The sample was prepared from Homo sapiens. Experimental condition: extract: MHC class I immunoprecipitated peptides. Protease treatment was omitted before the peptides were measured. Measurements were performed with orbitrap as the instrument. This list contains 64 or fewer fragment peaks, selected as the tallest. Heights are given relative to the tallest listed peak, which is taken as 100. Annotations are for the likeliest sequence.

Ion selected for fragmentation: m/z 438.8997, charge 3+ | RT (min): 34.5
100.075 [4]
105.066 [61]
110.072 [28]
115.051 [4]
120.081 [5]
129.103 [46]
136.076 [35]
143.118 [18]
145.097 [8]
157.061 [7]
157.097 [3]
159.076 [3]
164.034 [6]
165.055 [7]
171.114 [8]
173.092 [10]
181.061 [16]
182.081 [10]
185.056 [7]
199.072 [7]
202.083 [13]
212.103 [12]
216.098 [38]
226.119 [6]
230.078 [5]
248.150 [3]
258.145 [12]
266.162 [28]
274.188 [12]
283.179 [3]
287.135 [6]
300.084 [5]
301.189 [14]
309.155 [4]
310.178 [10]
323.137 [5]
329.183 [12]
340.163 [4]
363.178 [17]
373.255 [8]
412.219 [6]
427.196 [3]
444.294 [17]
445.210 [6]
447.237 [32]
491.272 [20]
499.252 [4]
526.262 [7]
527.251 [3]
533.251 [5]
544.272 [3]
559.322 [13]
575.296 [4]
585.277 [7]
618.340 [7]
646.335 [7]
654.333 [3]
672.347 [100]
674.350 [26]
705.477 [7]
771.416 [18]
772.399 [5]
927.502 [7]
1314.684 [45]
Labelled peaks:
m/z 182.081: y1 +Y
m/z 310.178: y2 +K
m/z 447.237: y3 +H
m/z 575.296: y4 +Q
m/z 672.347: y5 +P
m/z 771.416: y6 +V
m/z 927.502: y8 +GV
m/z 216.098: b2 +SQ
m/z 287.135: b3 +A
m/z 445.210: b5 +TG
m/z 544.272: b6 +V
m/z 199.072: b2-NH3
m/z 427.196: b5-H2O
m/z 526.262: b6-H2O
m/z 527.251: b6-NH3
m/z 1314.684: prec
m/z 258.145: internal TGV
m/z 329.183: internal ATGV
m/z 363.178: internal PQH
m/z 491.272: internal PQHK
m/z 110.072: H immonium
m/z 136.076: Y immonium
Assignment: SQATGVVPQHKY (prob. 0.99)
PTMs: none
Elemental formula: C58H91N17O18
Theoretical neutral mass: 1313.6728 Da
Precursor mass error: +3.4 ppm
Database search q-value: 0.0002
Source protein: Tubulin polyglutamylase TTLL5 (TTLL5, Q6EMB2)
Position in protein: 1128-1139
Protein's organism: Homo sapiens
Measured neutral mass: 1313.677 Da
Order taken from the database: S1-Q2